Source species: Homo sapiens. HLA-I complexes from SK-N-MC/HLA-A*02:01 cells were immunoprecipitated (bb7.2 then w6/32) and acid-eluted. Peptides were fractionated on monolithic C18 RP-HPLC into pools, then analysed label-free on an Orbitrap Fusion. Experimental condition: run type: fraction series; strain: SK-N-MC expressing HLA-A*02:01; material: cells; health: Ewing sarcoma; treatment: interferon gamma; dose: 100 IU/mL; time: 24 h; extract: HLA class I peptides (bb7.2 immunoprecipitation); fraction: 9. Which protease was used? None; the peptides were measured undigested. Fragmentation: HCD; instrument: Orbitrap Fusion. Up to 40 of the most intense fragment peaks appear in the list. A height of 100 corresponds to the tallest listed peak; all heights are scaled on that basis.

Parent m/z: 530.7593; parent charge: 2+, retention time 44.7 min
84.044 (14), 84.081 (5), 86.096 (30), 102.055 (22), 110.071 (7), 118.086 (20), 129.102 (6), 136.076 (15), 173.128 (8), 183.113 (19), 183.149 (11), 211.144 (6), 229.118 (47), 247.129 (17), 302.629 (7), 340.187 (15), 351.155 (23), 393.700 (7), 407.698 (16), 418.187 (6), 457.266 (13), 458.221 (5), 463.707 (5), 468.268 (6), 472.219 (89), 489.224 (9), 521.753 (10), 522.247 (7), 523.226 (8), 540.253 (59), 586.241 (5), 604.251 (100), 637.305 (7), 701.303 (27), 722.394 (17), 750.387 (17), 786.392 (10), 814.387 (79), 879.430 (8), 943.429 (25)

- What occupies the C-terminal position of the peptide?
  The residue is valine (V).

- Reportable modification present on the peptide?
  Yes, report oxidation on M2.

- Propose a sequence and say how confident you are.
  RM(+15.99)NADPLEV
Estimated confidence: 99%
Other candidates: n/a

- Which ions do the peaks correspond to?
  y1+ 118.09; y2+ 247.13; y4+ 457.27; b3+ 418.19; b4+ 489.22; b5+ 604.25; b5++ 302.63; b6+ 701.30; b6++ 351.16; b7+ 814.39; b7++ 407.70; b8+ 943.43; b8++ 472.22; y2-H2O+ 229.12; b5-CH4SO+ 540.25; b5-H2O+ 586.24; b6-CH4SO+ 637.31; b7-CH4SO+ 750.39; b8-CH4SO+ 879.43; b8-NH3++ 463.71; a7+ 786.39; prec-H2O++ 521.75; prec-NH3++ 522.25; internal PL-CO 183.15; internal PL 211.14; internal PLE 340.19; Imm-E-H2O 84.04; Imm-L/I 86.10; Imm-E 102.06

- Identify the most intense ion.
  What appears at m/z 604.251 is b5+, namely the first 5 residues (RMNAD), charge 1+.

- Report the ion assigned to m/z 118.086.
  That peak, m/z 118.086, is y1+: the last residue (V), charge 1+.

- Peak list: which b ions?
  b3, b4, b5, b6, b7 and b8.